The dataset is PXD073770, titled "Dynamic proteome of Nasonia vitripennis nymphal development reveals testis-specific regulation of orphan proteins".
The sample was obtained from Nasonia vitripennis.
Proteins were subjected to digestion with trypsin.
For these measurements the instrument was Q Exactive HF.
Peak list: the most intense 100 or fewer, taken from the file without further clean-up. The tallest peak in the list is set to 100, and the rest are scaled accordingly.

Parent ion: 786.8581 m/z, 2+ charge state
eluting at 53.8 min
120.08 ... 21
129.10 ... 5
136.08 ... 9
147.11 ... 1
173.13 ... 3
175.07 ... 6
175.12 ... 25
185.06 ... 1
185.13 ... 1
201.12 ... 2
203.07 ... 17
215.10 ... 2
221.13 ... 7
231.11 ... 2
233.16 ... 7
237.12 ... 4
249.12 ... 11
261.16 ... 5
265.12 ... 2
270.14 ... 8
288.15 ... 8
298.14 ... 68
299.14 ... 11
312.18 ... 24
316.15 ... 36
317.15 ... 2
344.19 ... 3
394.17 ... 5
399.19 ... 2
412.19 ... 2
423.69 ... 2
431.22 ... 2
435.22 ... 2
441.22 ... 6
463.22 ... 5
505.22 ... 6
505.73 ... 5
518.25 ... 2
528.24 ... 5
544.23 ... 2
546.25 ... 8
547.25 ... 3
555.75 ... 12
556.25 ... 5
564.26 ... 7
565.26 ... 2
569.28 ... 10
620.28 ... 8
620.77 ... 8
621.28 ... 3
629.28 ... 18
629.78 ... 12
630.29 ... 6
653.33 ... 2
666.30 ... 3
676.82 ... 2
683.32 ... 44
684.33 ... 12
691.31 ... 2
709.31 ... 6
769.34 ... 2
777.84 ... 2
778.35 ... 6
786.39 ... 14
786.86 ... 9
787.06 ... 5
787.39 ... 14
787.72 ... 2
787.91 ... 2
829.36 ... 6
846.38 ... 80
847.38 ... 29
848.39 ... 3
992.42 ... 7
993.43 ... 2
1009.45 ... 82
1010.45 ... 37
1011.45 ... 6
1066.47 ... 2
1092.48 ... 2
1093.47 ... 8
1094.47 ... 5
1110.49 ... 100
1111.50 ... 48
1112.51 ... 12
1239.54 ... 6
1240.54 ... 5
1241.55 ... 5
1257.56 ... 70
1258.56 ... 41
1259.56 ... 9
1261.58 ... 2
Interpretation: DSIFTYYNQEHR 99%
Monoisotopic mass: 1571.7005 Da
Taxon: Nasonia vitripennis
Fragment annotation: 1110.49 y8 | 1009.45 y7 | 846.38 y6 | 1257.56 y9 | 298.14 b3-H2O | 1111.50 y8+i | 683.32 y5 | 1258.56 y9+i | 1010.45 y7+i | 316.15 b3 | 847.38 y6+i | 175.12 y1 | 312.18 y2 | 120.08 Imm-F | 629.28 y9^2 | 203.07 b2 | 684.33 y5+i | 555.75 y8^2 | 1112.51 y8+2i | 629.78 y9^2+i | 249.12 int FT | 299.14 b3-H2O+i | 569.28 y4 | 136.08 Imm-Y | 1259.56 y9+2i | 786.86 precursor^2 | 546.25 b5-H2O | 288.15 a3 | 620.28 y9-H2O^2 | 1093.47 y8-NH3 | 620.77 y9-NH3^2 | 233.16 int IF-CO | 992.42 y7-NH3 | 564.26 b5 | 221.13 int FT-CO | 505.22 y7^2 | 1011.45 y7+2i | 1239.54 y9-H2O | 829.36 y6-NH3 | 441.22 y3 | 709.31 b6-H2O | 630.29 y9^2+2i | 175.07 a2 | 463.22 b4 | 1094.47 y8-NH3+i | 505.73 y7^2+i | 556.25 y8^2+i | 261.16 int IF | 394.17 int FTY-H2O | 237.12 int TY-CO | 848.39 y6+2i | 173.13 int SI-CO | 621.28 y9-NH3^2+i | 666.30 y5-NH3 | 201.12 int SI | 231.11 int FT-H2O | 1092.48 y8-H2O | 777.84 precursor-H2O^2 | 676.82 y10-H2O^2 | 993.43 y7-NH3+i | 317.15 b3+i | 423.69 y6^2 | 565.26 b5+i | 265.12 int TY | 412.19 int FTY | 185.06 b2-H2O